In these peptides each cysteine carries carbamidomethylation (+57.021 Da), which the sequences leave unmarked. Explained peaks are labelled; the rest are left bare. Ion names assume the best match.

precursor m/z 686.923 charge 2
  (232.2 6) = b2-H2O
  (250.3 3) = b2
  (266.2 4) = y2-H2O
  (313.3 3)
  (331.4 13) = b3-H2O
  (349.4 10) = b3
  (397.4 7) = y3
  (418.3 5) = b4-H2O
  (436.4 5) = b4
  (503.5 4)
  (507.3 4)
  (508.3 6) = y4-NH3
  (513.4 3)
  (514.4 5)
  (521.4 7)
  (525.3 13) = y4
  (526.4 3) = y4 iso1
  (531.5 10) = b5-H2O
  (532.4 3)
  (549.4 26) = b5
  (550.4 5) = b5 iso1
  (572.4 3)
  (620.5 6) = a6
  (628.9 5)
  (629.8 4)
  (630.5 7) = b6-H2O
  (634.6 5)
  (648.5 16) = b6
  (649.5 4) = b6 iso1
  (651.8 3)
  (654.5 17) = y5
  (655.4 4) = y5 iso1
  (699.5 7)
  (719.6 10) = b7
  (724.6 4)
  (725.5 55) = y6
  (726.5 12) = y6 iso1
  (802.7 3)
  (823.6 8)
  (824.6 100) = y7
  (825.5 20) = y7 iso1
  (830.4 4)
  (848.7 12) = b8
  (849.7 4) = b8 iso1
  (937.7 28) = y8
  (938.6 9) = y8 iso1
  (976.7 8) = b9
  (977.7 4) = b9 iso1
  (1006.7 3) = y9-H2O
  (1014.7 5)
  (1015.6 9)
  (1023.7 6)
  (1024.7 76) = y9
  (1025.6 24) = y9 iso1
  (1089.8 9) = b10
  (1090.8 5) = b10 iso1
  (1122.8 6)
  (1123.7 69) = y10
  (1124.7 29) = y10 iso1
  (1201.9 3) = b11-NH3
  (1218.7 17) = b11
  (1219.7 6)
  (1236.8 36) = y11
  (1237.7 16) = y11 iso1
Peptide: K[Label:13C(6)15N(2)]LVSIVAEQLEK[Label:13C(6)15N(2)]
Match confidence: 99%
Mods: a heavy SILAC label on K1 and a heavy SILAC label on K12
Formula: C49[13C]12H109N11[15N]4O19
Monoisotopic mass: 1371.8308 Da
Bonds covered: 11 of 11
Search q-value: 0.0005
From protein: UDP-N-acetylglucosamine--peptide N-acetylglucosaminyltransferase 110 kDa subunit (Ogt, Q8CGY8)
Organism: Mus musculus
Neutral mass: 1371.831 Da

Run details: The sample originates from Mus musculus. The study asks whether TET1 has catalytic activity-independent functions at bivalent genes in mouse embryonic stem cells by mapping its protein interactome. FLAG-tagged TET1 immunoprecipitates were compared with empty-vector immunoprecipitates by SILAC, in two label-swapped biological replicates. FLAG immunoprecipitation, SDS elution, SDS-PAGE with 5-7 gel slices per lane, trypsin digestion; nano reverse-phase C18 LC, LTQ-Orbitrap Velos with CID; SILAC light versus heavy (Lys6 or Lys8/Arg10) label swap. The peptides come from proteins digested with trypsin. Note that the data were acquired on LTQ Orbitrap Velos with CID fragmentation. Fragments were measured at unit resolution, so match them within 0.5 m/z.